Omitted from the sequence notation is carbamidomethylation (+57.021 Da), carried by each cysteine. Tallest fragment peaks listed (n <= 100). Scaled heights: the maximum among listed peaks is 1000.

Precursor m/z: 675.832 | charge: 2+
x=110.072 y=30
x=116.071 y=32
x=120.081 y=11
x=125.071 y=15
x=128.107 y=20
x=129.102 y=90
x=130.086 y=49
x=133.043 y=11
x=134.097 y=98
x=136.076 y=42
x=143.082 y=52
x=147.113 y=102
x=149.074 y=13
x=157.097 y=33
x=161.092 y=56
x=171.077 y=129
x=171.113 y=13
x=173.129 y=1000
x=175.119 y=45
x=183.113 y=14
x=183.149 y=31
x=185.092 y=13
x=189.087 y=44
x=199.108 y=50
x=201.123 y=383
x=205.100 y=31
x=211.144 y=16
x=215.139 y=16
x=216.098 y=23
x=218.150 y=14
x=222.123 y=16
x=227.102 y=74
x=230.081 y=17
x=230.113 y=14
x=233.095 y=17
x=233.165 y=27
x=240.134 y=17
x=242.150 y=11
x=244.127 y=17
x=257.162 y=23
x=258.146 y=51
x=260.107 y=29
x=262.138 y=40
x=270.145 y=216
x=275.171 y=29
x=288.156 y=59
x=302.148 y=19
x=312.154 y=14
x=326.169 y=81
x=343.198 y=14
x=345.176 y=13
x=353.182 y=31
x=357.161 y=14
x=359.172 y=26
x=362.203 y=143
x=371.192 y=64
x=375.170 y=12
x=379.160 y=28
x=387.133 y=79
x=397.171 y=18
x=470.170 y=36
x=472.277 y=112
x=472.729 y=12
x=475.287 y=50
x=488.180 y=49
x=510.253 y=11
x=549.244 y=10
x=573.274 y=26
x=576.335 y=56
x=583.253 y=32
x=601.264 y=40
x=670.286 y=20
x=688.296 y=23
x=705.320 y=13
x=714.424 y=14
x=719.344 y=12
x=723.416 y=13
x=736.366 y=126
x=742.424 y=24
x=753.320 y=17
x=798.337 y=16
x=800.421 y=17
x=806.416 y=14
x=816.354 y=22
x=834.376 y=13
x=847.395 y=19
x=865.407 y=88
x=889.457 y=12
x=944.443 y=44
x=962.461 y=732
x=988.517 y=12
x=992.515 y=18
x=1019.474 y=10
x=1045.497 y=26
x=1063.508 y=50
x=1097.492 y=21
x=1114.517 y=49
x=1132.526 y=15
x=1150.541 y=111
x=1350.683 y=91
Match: SLSTPECTLSQK (99%)
Mods: only the fixed ones
Calculated monoisotopic mass: 1349.6497 Da
Explained intensity: 73%
Bond coverage: 10 of 11
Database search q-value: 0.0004
Assignments:
| m/z | ion |
|---|---|
| 129.102 | y1-H2O |
| 130.086 | y1-NH3 |
| 133.043 | imm(C(cam)) |
| 147.113 | y1 |
| 161.092 | internal ST-CO |
| 171.077 | internal ST-H2O |
| 171.113 | internal TP-CO |
| 173.129 | a2 |
| 183.113 | b2-H2O |
| 189.087 | internal ST |
| 199.108 | internal TP |
| 201.123 | b2 |
| 215.139 | internal TL |
| 216.098 | internal SQ |
| 227.102 | internal PE |
| 257.162 | y2-H2O |
| 258.146 | y2-NH3 |
| 270.145 | b3-H2O |
| 275.171 | y2 |
| 288.156 | b3 |
| 345.176 | y3-NH3 |
| 357.161 | internal CTL-H2O |
| 362.203 | y3 |
| 371.192 | b4-H2O |
| 375.170 | internal CTL |
| 387.133 | internal PEC |
| 472.729 | y8-H2O++ |
| 475.287 | y4 |
| 488.180 | internal TPEC |
| 576.335 | y5 |
| 601.264 | internal PECTL |
| 688.296 | internal PECTLS |
| 719.344 | y6-NH3 |
| 736.366 | y6 |
| 847.395 | y7-H2O |
| 865.407 | y7 |
| 944.443 | y8-H2O |
| 962.461 | y8 |
| 1045.497 | y9-H2O |
| 1063.508 | y9 |
| 1132.526 | y10-H2O |
| 1150.541 | y10 |

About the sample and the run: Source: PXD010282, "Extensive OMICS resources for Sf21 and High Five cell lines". Organisms in this study: Spodoptera frugiperda and Trichoplusia ni. Recorded for this sample: strain: Sf21; material: cells; extract: tryptic peptides, high pH reversed-phase prefractionated; method: MaxQuant Andromeda peak list, HCD FTMS. Digestion of the proteins employed trypsin. Processing: isotope clusters collapsed and converted to charge 1; other peaks left as measured.